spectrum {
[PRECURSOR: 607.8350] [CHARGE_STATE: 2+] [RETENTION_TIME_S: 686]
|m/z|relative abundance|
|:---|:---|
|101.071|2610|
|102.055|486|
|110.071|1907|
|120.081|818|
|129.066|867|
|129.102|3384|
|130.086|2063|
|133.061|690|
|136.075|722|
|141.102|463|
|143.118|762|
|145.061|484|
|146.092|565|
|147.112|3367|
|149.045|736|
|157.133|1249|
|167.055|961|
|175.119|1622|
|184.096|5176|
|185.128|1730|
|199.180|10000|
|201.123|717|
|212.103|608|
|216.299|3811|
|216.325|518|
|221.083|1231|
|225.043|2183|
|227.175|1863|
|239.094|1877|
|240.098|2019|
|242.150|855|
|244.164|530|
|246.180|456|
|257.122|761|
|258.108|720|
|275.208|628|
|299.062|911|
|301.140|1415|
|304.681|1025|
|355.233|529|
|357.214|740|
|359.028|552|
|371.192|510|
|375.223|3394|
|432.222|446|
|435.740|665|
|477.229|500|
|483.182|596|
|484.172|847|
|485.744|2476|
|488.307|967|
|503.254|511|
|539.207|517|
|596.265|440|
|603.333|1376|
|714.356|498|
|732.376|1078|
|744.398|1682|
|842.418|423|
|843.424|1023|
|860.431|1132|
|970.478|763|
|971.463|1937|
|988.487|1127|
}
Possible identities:
  LIQQEDIK[+100.0160]K [near certain, 99%]
Molecular formula: C53H91N13O19 | Calculated monoisotopic mass: 1213.6554 Da | Error: +0.0 ppm | Explained intensity: 45% | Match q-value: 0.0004 | Source protein: L-2-hydroxyglutarate dehydrogenase, mitochondrial (L2hgdh, Q91YP0) | Species: Mus musculus | Precursor neutral mass: 1213.655 Da
Fragment assignments: 199.18 a(2) | 375.22 y(2) | 129.10 y(1)-H2O | 147.11 y(1) | 101.07 imm Q | 485.74 y(7)-H2O^2 | 130.09 y(1)-NH3 | 971.46 y(7)-NH3 | 227.18 b(2) | 603.33 y(4) | 860.43 y(6) | 988.49 y(7) | 732.38 y(5) | 488.31 y(3) | 970.48 y(7)-H2O | 357.21 y(2)-H2O | 355.23 b(3) | 102.06 imm E | 842.42 y(6)-H2O

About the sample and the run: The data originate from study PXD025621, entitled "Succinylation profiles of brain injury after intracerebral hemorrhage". The specimen is from Mus musculus. Conditions of this sample: strain: C57BL/6; material: brain tissue; treatment: sham (saline injection); time: 3 days after surgery; extract: succinyllysine-enriched peptides. For digestion, trypsin was used. The fragmentation method was HCD, and the measurements were made on Q Exactive HF.